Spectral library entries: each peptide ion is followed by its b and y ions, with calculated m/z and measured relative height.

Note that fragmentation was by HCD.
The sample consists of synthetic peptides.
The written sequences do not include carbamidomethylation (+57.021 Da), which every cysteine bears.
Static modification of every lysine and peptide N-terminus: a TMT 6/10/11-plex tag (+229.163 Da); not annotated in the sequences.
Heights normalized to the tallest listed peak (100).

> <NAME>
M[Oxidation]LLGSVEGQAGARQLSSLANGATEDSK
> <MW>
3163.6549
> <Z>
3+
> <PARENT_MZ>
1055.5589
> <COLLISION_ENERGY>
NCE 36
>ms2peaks
376.28(31.4) <y1>
377.21(14.3) <b1>
463.31(100.0) <y2>
490.29(8.6) <b2>
578.33(17.1) <y3>
603.37(8.6) <b3>
707.38(8.6) <y4>
747.43(5.7) <b5>
808.42(14.3) <y5>
846.50(5.7) <b6>
879.46(5.7) <y6>
936.48(20.0) <y7>
967.51(11.4) <y17²⁺>
975.54(8.6) <b7>
1003.03(8.6) <y18²⁺>
1022.56(5.7) <b18²⁺>
1050.53(31.4) <y8>
1067.06(5.7) <y19²⁺>
1095.57(22.9) <y20²⁺>
1121.56(14.3) <y9>
1160.09(8.6) <y21²⁺>
1209.62(5.7) <y22²⁺>
1229.65(2.9) <b23²⁺>
1231.66(17.1) <b10>
1234.65(5.7) <y10>
1253.14(5.7) <y23²⁺>
1281.65(25.7) <y24²⁺>
1288.68(2.9) <b11>
1321.68(8.6) <y11>
1338.19(11.4) <y25²⁺>
1351.68(5.7) <b25²⁺>
1394.74(8.6) <y26²⁺>
1408.71(5.7) <y12>
1521.80(2.9) <y13>
END

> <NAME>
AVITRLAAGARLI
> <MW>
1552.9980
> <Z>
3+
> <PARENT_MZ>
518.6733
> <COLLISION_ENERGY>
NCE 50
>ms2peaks
132.10(9.0) <y1>
245.19(5.0) <y2>
301.21(62.0) <b1>
385.76(16.0) <b5²⁺>
400.28(100.0) <b2>
401.29(19.0) <y3>
472.32(3.0) <y4>
477.82(9.0) <b7²⁺>
513.36(55.0) <b3>
529.35(13.0) <y5>
541.85(22.0) <b9²⁺>
577.37(10.0) <b10²⁺>
577.87(9.0) <y11²⁺>
600.38(19.0) <y6>
614.41(15.0) <b4>
671.42(39.0) <y7>
784.50(13.0) <y8>
END

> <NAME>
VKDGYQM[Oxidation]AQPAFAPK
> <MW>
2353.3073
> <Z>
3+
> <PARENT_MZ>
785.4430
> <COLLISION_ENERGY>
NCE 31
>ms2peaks
329.24(3.3) <b1>
376.28(6.7) <y1>
401.27(23.3) <b3²⁺>
430.27(18.3) <y6²⁺>
473.33(75.0) <y2>
494.29(1.7) <y7²⁺>
511.31(5.0) <b5²⁺>
544.37(26.7) <y3>
575.34(15.0) <b6²⁺>
648.85(23.3) <b7²⁺>
684.37(31.7) <b8²⁺>
691.43(25.0) <y4>
748.40(100.0) <b9²⁺>
748.89(65.0) <y11²⁺>
762.47(10.0) <y5>
777.40(20.0) <y12²⁺>
801.52(3.3) <b3>
832.45(13.3) <b11²⁺>
858.54(3.3) <b4>
859.52(86.7) <y6>
905.98(6.7) <b12²⁺>
941.50(5.0) <b13²⁺>
1058.62(3.3) <y8>
1149.67(5.0) <b6>
1495.80(3.3) <b9>
END

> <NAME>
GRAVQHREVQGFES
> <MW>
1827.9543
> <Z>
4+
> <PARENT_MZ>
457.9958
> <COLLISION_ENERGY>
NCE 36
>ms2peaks
106.05(30.0) <y1>
222.15(1.0) <b2²⁺>
235.09(1.0) <y2>
345.54(2.0) <b7³⁺>
371.23(1.0) <b5²⁺>
388.56(9.0) <b8³⁺>
421.58(8.0) <b9³⁺>
439.76(2.0) <b6²⁺>
464.27(28.0) <b10³⁺>
483.27(100.0) <b11³⁺>
517.81(2.0) <b7²⁺>
532.30(35.0) <b12³⁺>
575.31(32.0) <b13³⁺>
582.33(2.0) <b8²⁺>
631.87(3.0) <b9²⁺>
695.90(3.0) <b10²⁺>
724.41(24.0) <b11²⁺>
797.94(4.0) <b12²⁺>
END

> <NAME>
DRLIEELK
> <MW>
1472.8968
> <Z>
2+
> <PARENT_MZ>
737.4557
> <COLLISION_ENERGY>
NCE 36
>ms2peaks
345.20(11.0) <b1>
376.28(40.0) <y1>
489.36(27.0) <y2>
501.30(19.0) <b2>
565.36(100.0) <y7²⁺>
614.38(4.0) <b3>
618.40(18.0) <y3>
747.45(15.0) <y4>
856.51(21.0) <b5>
860.53(14.0) <y5>
973.61(21.0) <y6>
985.55(22.0) <b6>
1098.64(13.0) <b7>
1129.71(8.0) <y7>
END